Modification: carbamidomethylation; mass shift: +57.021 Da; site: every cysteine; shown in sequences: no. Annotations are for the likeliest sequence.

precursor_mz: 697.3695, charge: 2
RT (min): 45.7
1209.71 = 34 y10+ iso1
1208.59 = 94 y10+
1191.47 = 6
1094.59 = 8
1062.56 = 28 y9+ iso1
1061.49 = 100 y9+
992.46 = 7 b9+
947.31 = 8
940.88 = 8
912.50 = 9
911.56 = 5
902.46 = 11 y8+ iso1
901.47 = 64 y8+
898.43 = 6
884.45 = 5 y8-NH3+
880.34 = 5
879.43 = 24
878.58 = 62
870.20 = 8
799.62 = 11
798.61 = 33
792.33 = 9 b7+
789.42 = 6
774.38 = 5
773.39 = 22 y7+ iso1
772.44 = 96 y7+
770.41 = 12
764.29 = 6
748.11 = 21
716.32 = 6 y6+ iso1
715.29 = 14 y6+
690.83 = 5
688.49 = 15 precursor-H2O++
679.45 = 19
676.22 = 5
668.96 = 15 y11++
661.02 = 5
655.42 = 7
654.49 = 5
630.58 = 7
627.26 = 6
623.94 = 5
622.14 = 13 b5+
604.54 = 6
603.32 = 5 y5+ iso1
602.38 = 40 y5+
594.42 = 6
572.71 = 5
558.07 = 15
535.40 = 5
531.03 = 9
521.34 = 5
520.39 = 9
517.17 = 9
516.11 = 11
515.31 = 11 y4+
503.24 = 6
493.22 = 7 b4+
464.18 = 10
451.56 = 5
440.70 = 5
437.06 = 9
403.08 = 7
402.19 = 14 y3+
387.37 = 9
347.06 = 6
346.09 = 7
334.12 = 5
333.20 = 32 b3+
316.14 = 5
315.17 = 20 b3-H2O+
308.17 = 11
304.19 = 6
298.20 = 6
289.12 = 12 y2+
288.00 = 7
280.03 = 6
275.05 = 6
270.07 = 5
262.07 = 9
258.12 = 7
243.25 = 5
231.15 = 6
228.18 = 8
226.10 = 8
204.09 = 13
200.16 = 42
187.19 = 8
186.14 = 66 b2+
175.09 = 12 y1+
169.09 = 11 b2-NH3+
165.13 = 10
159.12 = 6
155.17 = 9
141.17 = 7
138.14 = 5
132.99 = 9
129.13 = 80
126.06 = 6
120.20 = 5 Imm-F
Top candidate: GKFCEGLSILNR - firm
Precursor mass error: +4.4 ppm
Measured neutral mass: 1392.724 Da
Order not shown by the fragments: none

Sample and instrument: Material from Sus scrofa domesticus was analysed. Sample conditions: strain: Duroc; material: seminal plasma extracellular vesicles; method: nano-LC C18, Orbitrap Fusion Lumos, positive mode, data-dependent acquisition. Proteins were cut into peptides with trypsin. The method of fragmentation was HCD. Fragment m/z values are accurate only to about 0.5.